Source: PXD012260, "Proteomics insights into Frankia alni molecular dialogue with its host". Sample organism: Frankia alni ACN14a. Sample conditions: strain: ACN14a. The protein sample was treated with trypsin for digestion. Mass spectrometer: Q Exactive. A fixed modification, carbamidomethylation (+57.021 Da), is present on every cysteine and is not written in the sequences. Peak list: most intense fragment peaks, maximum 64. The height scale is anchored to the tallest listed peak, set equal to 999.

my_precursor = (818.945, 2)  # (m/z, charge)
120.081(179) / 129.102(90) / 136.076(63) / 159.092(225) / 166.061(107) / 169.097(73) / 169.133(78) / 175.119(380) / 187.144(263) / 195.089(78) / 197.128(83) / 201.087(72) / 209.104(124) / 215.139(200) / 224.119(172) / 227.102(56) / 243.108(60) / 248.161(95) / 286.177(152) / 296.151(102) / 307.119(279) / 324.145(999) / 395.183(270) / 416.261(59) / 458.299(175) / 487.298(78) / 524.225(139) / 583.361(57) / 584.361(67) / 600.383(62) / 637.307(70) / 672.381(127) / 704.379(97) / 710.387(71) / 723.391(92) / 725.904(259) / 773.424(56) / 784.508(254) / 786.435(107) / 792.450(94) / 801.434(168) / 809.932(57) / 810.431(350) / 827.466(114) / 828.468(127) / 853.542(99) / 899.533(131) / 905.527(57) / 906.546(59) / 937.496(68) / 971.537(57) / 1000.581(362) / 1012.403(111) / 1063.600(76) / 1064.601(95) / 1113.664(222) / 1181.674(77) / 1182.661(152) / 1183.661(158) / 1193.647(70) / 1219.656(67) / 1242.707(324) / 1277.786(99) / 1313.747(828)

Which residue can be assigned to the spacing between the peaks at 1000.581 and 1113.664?
A residue mass of 113.084, that of leucine or isoleucine (L/I), matches the observed gap of 113.083.

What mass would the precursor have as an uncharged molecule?
With 1.00728 as the proton mass, (m/z − 1.00728) × 2 = 1635.875 Da.

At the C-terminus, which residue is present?
R, that is, arginine.

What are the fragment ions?
175.12,y(1)
416.26,y(4)
487.30,y(5)
600.38,y(6)
784.51,y(8)
899.53,y(9)
1000.58,y(10)
1113.66,y(11)
1242.71,y(12)
1313.75,y(13)
725.90,y(14)^2
324.15,b(2)
395.18,b(3)
524.23,b(4)
637.31,b(5)
583.36,y(6)-17
296.15,a(2)
809.93,precursor-18^2
810.43,precursor-17^2
187.14,int. IT-28
197.13,int. IT-18
201.09,int. AE
209.10,int. HA
215.14,int. IT
159.09,imm. W

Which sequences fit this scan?
WHAEITDALLAGALR (prob. 0.99)

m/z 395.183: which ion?
mz=395.183; ion=b(3); description=the first 3 residues (WHA), charge 1+

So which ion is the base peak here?
You are looking at b(2) at m/z 324.145, which corresponds to the first 2 residues (WH), charge 1+.